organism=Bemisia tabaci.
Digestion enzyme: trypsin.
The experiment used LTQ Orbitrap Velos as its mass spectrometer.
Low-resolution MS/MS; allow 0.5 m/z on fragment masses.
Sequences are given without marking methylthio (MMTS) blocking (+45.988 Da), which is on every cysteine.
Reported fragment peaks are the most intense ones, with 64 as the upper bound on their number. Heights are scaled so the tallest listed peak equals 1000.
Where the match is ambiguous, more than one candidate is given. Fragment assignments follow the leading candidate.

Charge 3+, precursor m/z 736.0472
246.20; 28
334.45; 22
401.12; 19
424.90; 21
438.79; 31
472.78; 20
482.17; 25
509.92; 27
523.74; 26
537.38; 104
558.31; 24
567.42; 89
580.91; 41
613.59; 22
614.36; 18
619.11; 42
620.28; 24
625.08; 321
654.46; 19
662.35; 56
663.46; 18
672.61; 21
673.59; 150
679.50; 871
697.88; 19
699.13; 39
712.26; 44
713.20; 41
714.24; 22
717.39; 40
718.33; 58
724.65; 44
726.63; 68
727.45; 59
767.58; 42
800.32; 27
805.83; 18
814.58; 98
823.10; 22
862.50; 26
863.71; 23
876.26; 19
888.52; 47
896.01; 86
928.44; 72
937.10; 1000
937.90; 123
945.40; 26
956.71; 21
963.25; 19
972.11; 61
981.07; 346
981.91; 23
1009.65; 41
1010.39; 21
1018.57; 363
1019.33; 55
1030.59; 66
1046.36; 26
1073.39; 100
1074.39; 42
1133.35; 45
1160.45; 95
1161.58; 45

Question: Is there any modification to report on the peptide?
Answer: Nope.

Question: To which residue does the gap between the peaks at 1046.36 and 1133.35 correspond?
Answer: For a gap of 86.99, the match is serine (S), with residue mass 87.03.

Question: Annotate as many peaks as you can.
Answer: 246.20 [y2 +VK] | 662.35 [y6] | 862.50 [y8 +SL] | 1073.39 [y10 +PN] | 537.38 [y10^2] | 1160.45 [y11 +S] | 580.91 [y11^2] | 888.52 [y16^2] | 937.10 [y17^2 +P] | 625.08 [y17^3] | 1018.57 [y18^2 +Y] | 679.50 [y18^3] | 1046.36 [b9] | 1133.35 [b10 +S] | 567.42 [b10^2] | 981.07 [b18^2] | 1030.59 [b19^2 +V] | 814.58 [b15-H2O^2] | 663.46 [y6 isotope] | 1074.39 [y10 isotope] | 1161.58 [y11 isotope]

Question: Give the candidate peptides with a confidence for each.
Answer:
1. AVYPNQHHVSPNSLTSLDVK - high, 99%

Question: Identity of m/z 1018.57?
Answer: That peak, m/z 1018.57, is y18^2: the last 18 residues (YPNQHHVSPNSLTSLDVK), charge 2+.

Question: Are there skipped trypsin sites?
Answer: Missed sites: 0.